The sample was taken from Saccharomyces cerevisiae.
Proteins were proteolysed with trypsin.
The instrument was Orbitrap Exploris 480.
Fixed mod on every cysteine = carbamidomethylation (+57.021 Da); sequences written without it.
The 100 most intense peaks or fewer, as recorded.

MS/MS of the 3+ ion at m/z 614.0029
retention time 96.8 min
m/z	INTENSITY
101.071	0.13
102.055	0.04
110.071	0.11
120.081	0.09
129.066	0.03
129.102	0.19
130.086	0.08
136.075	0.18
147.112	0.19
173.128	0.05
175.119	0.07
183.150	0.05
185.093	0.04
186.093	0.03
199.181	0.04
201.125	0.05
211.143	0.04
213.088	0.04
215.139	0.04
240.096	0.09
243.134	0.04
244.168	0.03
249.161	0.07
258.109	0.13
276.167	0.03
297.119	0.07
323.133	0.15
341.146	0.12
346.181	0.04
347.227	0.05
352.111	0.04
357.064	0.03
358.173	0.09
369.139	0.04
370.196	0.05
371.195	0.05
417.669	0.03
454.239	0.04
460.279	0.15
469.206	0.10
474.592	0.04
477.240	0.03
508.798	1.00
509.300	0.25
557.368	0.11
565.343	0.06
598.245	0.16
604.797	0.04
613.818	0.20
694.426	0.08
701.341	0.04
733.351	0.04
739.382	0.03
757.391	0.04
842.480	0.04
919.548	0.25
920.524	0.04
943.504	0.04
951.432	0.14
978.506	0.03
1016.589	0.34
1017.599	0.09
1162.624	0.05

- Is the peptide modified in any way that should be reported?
  Yes. To be listed: cyclisation to pyroglutamate on the N-terminus.

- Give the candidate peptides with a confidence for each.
  [Gln->pyro-Glu]-QTQQEILPPQHPLSIK (99%)

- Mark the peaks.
  101.071  immonium Q
102.055  immonium E
110.071  immonium H
129.102  y_1-H2O
130.086  y_1-NH3
147.112  y_1
173.128  int(LS-CO)
183.150  int(LP-CO)
185.093  a_2
201.125  int(LS)
211.143  int(LP)
213.088  b_2
215.139  int(EI-CO)
240.096  int(QE-H2O)
243.134  int(EI)
258.109  int(QE)
323.133  b_3-H2O
341.146  b_3
347.227  y_3
358.173  int(TQQ)
371.195  int(QEI)
460.279  y_8²⁺
469.206  b_4
508.798  y_9²⁺
509.300  y_9²⁺ iso1
557.368  y_5
565.343  y_10²⁺
598.245  b_5
694.426  y_6
919.548  y_8
1016.589  y_9
1017.599  y_9 iso1

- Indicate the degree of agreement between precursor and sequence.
  Error in ppm: -1.2 (calculated m/z 614.0036).

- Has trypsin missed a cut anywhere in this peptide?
  The peptide contains none.